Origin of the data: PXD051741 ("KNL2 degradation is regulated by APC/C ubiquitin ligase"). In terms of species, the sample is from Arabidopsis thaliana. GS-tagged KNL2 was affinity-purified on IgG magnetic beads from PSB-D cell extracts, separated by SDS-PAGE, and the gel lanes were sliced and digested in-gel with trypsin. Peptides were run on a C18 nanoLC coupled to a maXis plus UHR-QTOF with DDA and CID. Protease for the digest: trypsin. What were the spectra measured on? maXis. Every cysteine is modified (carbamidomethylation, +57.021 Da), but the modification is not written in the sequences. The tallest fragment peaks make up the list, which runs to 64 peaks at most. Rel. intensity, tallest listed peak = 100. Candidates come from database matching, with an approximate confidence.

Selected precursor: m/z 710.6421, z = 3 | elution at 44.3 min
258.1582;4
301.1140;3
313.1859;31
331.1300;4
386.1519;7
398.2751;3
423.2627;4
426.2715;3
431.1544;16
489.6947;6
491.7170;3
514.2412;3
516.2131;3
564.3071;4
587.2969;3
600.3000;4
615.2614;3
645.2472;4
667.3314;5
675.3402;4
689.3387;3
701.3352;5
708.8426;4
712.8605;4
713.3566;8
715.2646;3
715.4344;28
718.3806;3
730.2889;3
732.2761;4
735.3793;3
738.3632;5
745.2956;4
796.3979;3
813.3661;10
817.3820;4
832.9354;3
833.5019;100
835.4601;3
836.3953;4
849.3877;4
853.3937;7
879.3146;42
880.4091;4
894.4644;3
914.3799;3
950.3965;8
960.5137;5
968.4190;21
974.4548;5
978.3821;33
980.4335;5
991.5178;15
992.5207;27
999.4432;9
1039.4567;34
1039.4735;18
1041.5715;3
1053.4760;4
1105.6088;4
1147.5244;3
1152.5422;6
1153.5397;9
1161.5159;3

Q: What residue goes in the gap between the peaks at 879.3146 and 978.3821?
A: Difference 99.0675, in line with valine (V) (residue mass 99.0684).

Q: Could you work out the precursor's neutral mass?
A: 2128.904 Da, from (m/z − 1.00728) × 3.

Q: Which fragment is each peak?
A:
y(3) +LYK	423.2627
y(5) +ED	667.3314
y(6) +A	738.3632
y(7) +D	853.3937
y(8) +D	968.4190
y(9) +A	1039.4567
y(10) +L	1152.5422
b(5)	645.2472
b(6) +S	732.2761
b(7) +M(ox)	879.3146
b(8) +V	978.3821
b(8)^2	489.6947
b(7)-H2O^2	431.1544
b(8)-CH4SO	914.3799

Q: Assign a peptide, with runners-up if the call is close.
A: RDEDESM(ox)VLADDAEDLYK
Assignment confidence: 99%
Competing matches: -

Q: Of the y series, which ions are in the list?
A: y3, y5, y6, y7, y8, y9 and y10.

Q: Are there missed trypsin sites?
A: n = 1; after R1.

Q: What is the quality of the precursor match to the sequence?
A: The m/z calculates to 710.6442, so the error is -2.9 ppm.